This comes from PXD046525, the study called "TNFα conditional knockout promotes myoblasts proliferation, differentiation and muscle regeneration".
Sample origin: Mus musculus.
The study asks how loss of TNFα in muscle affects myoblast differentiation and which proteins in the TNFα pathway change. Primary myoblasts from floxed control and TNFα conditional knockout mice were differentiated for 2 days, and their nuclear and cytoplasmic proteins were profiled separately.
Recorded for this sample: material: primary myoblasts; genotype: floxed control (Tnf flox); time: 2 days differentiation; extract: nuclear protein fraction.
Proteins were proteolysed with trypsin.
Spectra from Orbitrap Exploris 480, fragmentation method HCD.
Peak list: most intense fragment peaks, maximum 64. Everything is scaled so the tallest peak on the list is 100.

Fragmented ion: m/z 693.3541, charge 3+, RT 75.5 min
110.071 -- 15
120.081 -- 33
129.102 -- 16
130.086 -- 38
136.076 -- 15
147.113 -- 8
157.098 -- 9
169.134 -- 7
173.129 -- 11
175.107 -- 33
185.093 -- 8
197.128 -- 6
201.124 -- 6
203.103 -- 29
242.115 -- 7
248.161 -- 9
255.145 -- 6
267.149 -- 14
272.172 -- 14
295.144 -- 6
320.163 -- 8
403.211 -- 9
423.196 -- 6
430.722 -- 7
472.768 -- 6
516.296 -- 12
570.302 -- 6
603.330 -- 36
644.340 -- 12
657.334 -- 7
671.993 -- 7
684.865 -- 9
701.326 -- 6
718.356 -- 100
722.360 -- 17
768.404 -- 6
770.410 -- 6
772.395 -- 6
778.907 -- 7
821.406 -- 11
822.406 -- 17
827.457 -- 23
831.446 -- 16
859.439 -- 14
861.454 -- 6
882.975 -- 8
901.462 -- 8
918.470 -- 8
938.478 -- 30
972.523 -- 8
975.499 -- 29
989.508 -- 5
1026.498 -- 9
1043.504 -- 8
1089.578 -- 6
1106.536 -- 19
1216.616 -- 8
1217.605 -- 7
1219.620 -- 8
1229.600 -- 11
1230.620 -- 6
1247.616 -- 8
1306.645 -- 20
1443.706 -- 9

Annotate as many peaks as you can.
{"272.172": "y2+", "403.211": "y3+", "516.296": "y4+", "603.330": "y5+", "718.356": "y6+", "831.446": "y7+", "918.470": "y8+", "975.499": "y9+", "1106.536": "y10+", "1219.620": "y11+", "1306.645": "y12+", "1443.706": "y13+", "722.360": "y13++", "778.907": "y14++", "938.478": "y17++", "203.103": "b2+", "772.395": "b7+", "859.439": "b8+", "972.523": "b9+", "1247.616": "b12+", "255.145": "y2-NH3+", "701.326": "y6-NH3+", "901.462": "y8-NH3+", "185.093": "b2-H2O+", "242.115": "b3-H2O+", "1229.600": "b12-H2O+", "175.107": "a2+", "173.129": "internal SL-CO", "201.124": "internal SL", "320.163": "internal GYV", "110.071": "immonium H", "136.076": "immonium Y"}

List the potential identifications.
TTGYVIHSLMGSIN(deam)SIMPR
Posterior probability: 99%